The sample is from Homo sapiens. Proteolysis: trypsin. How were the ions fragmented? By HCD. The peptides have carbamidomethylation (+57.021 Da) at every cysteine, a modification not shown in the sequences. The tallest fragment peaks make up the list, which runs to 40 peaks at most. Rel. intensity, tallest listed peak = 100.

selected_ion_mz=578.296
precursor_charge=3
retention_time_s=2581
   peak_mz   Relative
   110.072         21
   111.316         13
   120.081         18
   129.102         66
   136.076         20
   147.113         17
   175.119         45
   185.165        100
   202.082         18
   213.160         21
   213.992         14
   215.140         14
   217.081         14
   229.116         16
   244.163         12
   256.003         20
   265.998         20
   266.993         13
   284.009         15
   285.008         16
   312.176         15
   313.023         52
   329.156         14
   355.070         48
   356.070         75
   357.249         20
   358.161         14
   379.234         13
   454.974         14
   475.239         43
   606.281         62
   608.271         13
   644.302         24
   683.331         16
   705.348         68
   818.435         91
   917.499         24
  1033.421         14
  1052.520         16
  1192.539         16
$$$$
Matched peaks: {"110.072": "imm H", "136.076": "imm Y", "175.119": "y1", "185.165": "a2", "213.160": "b2", "217.081": "ES internal", "312.176": "y2", "475.239": "y3", "606.281": "y4", "705.348": "y5", "818.435": "y6", "917.499": "y7"}
Potential peptides:
- VLESEEQVLVMYHR isolated at M+1	90%
Modified residues: none
Elemental formula: C76H122N20O24S
Calculated monoisotopic mass: 1730.8662 Da
Intensity explained: 46%
From protein: Cullin-2 (CUL2, Q13617)
Position in protein: 76-89
Organism: Homo sapiens
Precursor neutral mass: 1731.866 Da (M+1 peak)